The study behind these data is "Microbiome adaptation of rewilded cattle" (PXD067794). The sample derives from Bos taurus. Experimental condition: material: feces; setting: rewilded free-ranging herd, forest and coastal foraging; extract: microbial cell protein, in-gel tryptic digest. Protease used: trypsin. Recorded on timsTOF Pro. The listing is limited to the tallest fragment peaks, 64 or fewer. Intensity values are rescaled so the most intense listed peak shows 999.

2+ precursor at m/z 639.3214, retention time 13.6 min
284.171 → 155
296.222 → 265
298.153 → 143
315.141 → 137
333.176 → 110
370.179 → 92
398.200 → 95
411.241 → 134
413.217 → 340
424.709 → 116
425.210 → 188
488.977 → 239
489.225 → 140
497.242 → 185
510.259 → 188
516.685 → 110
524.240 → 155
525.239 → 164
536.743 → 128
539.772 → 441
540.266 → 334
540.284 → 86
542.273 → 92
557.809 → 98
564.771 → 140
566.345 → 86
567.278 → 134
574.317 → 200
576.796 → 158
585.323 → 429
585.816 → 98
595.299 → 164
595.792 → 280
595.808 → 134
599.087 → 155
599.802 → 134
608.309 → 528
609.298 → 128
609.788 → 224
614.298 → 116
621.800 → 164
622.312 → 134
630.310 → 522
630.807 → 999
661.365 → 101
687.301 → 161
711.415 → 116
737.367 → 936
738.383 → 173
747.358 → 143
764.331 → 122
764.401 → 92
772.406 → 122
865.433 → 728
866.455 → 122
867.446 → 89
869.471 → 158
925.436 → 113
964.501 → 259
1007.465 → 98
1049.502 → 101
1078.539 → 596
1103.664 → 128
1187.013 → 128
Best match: AQNVQYYHVR [0.99]
PTMs: none
Molecular formula: C57H84N18O16
Theoretical neutral mass: 1276.6313 Da
Mass error: -2.4 ppm
Explained intensity: 42%
Backbone bonds with an ion: 6 of 9
Protein: Peptidoglycan recognition protein 1 (PGLYRP1, Q8SPP7)
Protein positions: 71-80
Measured neutral mass: 1276.628 Da
Order not shown by the fragments: A1-Q2, H8-R10
Interpreted peaks: 411.24 y(3), 574.32 y(4), 737.37 y(5), 865.43 y(6), 964.50 y(7), 1078.54 y(8), 539.77 y(8)²⁺, 413.22 b(4), 424.71 y(6)-NH3²⁺, 595.30 y(9)-NH3²⁺, 524.24 b(5)-NH3, 687.30 b(6)-NH3, 630.31 prec-H2O²⁺, 630.81 prec-NH3²⁺